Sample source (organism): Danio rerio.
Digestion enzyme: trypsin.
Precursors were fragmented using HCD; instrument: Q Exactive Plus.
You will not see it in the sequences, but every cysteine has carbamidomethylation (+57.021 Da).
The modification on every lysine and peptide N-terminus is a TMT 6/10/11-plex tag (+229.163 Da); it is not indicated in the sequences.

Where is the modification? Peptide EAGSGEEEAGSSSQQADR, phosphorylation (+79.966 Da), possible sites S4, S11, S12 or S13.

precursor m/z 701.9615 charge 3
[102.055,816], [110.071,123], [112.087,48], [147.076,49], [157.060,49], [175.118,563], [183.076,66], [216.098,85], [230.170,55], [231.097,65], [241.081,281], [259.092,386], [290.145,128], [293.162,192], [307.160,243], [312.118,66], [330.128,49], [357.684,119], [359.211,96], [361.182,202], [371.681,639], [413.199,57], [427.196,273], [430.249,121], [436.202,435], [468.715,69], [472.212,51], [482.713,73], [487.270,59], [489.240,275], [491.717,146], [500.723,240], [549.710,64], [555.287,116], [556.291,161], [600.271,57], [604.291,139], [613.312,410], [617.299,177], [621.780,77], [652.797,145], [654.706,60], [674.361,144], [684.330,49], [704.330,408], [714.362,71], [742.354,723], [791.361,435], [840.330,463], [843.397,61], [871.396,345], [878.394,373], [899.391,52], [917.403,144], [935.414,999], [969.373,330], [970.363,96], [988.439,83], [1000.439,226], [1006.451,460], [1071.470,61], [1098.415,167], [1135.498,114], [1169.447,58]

b6 at 840.330, y9 at 935.414 and y10 at 1006.451 will fit S4 but will not fit S11. The signal assigned to b6 at 840.330, y9 at 935.414 and y10 at 1006.451 is compatible with S4 and not with S12. b6 at 840.330, y9 at 935.414 and y10 at 1006.451: consistent with S4, not with S13. EAGS[+79.9663]GEEEAGSSSQQADR, with S4 as the site.

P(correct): 0.99
Annotation: 102.055 is imm E, 112.087 is imm R-NH3, 175.118 is y1, 216.098 is internal SQ, 230.170 is tag ion, 231.097 is internal EE-CO, 241.081 is internal EE-H2O, 259.092 is internal EE, 290.145 is y2, 312.118 is internal EEA-H2O, 330.128 is internal EEA, 359.211 is b1, 361.182 is y3, 430.249 is b2, 472.212 is y4-NH3, 487.270 is b3, 489.240 is y4, 556.291 is b4-H3PO4, 600.271 is y5-NH3, 613.312 is b5-H3PO4, 617.299 is y5, 704.330 is y6, 742.354 is b6-H3PO4, 791.361 is y7, 840.330 is b6, 871.396 is b7-H3PO4, 878.394 is y8, 917.403 is y9-H2O, 935.414 is y9, 969.373 is b7, 988.439 is y10-H2O, 1000.439 is b8-H3PO4, 1006.451 is y10, 1071.470 is b9-H3PO4, 1098.415 is b8, 1135.498 is y11, 1169.447 is b9